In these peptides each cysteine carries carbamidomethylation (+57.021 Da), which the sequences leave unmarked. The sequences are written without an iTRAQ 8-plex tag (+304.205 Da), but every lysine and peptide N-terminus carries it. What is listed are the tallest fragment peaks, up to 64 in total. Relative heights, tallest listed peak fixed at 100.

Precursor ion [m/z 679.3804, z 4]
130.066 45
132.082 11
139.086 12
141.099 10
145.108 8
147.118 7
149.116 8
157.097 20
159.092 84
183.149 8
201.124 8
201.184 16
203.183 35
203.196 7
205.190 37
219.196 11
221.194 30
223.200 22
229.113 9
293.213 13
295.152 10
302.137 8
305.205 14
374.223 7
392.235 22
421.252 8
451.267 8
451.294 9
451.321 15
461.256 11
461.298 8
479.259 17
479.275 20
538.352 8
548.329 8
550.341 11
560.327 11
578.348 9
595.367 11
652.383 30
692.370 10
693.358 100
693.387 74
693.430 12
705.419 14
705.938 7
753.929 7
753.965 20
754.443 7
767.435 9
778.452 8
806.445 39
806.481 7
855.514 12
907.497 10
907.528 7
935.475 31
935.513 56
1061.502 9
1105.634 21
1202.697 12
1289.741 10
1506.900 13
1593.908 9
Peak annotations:
m/z 451.321: y1
m/z 538.352: y2
m/z 595.367: y3
m/z 652.383: y4
m/z 767.435: y5
m/z 705.419: y8(2+)
m/z 1506.900: y9
m/z 753.965: y9(2+)
m/z 479.275: b2
m/z 578.348: b3
m/z 693.358: b4
m/z 806.445: b5
m/z 935.513: b6
m/z 560.327: b3-18
m/z 550.341: a3
m/z 907.497: a6
m/z 159.092: imm(W)
Proposed peptide: SSVDLEWSPPLKDGGSK
Confidence in the match: 0.99
Modifications: only the fixed ones; Theoretical neutral mass: 2713.5055 Da; Share of listed intensity explained: 40%; Bond coverage: 12 of 16; Organism: Felis catus

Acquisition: Source species: Felis catus. Conditions of this sample: time: 7 days post-infection. Proteins were proteolysed with trypsin. Acquisition instrument: TripleTOF 5600.